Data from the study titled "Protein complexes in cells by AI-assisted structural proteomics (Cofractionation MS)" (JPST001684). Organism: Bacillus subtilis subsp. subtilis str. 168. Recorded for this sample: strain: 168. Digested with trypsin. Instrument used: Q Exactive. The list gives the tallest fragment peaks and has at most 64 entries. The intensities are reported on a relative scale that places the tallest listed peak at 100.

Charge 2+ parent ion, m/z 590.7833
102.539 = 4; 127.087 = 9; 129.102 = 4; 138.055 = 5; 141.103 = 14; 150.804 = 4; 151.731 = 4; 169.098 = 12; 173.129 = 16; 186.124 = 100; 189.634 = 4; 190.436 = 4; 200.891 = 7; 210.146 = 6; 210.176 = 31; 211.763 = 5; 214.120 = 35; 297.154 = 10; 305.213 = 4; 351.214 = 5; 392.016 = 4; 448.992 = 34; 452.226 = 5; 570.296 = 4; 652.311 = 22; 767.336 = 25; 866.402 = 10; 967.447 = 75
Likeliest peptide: NVTVDAENYR (0.99)
Chemical formula: C49H77N15O19 | Monoisotopic mass: 1179.5520 Da | Precursor error: +0.0 ppm | Bond coverage: 5 of 9 | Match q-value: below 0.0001 | Protein match: RNA-binding protein KhpB (khpB, Q01620) | Organism: Bacillus subtilis | Measured neutral mass: 1179.552 Da
Fragment ions:
102.539 = 4 ?; 127.087 = 9 ?; 129.102 = 4 ?; 138.055 = 5 ?; 141.103 = 14 ?; 150.804 = 4 ?; 151.731 = 4 ?; 169.098 = 12 ?; 173.129 = 16 ?; 186.124 = 100 a2; 189.634 = 4 ?; 190.436 = 4 ?; 200.891 = 7 ?; 210.146 = 6 ?; 210.176 = 31 ?; 211.763 = 5 ?; 214.120 = 35 b2; 297.154 = 10 b3-H2O; 305.213 = 4 ?; 351.214 = 5 ?; 392.016 = 4 ?; 448.992 = 34 ?; 452.226 = 5 y3; 570.296 = 4 ?; 652.311 = 22 y5; 767.336 = 25 y6; 866.402 = 10 y7; 967.447 = 75 y8